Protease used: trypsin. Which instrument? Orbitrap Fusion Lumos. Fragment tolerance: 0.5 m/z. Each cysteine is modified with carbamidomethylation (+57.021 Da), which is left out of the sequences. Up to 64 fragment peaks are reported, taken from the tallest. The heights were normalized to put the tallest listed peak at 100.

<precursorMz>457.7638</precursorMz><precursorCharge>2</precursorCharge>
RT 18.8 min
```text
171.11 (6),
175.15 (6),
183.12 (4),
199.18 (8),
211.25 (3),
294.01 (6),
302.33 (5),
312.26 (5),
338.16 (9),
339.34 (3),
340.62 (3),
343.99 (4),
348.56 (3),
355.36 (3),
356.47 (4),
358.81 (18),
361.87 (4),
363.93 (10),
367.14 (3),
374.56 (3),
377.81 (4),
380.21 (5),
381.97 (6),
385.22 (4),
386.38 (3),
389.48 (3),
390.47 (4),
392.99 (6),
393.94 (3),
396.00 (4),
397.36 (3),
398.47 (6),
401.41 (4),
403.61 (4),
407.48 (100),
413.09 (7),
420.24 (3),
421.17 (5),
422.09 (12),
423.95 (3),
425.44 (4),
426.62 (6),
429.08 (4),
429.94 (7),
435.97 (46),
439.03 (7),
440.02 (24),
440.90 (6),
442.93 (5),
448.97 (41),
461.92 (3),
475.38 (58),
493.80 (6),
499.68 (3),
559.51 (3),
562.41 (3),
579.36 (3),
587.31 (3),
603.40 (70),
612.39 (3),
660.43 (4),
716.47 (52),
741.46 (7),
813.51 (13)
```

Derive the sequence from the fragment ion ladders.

Since the precursor at m/z 457.7638 has charge 2+, its neutral mass is 913.513 Da.

y series, read from the C-terminus, starting from water plus a proton (19.018):
y1 175.15: +156.13 = R
y2 338.16: +163.01 = Y
y3 475.38: +137.22 = H
y4 603.40: +128.02 = K/Q
y5 716.47: +113.07 = L/I
y6 813.51: +97.04 = P
Intact peptide (MH+) less the final y ion: 101.01 = T

Stepping through the b ions from the N-terminus, beginning from a proton (1.007):
b2 199.18: +198.17 = a gap, perhaps P + T, or V + V
b3 312.26: +113.08 = L/I

Spectrum assigned to TPIKHYR (calc. 913.513 Da). The ladders do not distinguish L from I or K from Q.

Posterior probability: 99%
Peaks accounted for: 175.15 y1, 338.16 y2, 475.38 y3, 603.40 y4, 716.47 y5, 358.81 y5^2, 813.51 y6, 407.48 y6^2, 199.18 b2, 312.26 b3, 171.11 a2, 448.97 parent-H2O^2